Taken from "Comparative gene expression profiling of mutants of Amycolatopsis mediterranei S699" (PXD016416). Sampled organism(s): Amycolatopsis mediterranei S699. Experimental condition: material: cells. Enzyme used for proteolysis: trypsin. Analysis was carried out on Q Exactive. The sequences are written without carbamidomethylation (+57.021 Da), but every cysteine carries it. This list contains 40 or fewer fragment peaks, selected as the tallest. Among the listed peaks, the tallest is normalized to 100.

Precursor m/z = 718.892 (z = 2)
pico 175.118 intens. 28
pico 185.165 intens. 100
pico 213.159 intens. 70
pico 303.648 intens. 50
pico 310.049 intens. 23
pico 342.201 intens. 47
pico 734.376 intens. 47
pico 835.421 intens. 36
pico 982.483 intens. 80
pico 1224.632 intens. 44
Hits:
- IVELFTPVFTDR: high, 99%
PTMs: none
Elemental formula: C68H105N15O19
Theoretical neutral mass: 1435.7711 Da
Matched intensity: 86%
Species: Amycolatopsis mediterranei
Measured neutral mass: 1435.769 Da
Stretches of unproven order: I1-V2, P7-D11
What each peak is:
y1	175.118
a2	185.165
b2	213.159
b3	342.201
y6	734.376
y7	835.421
y8	982.483
y10	1224.632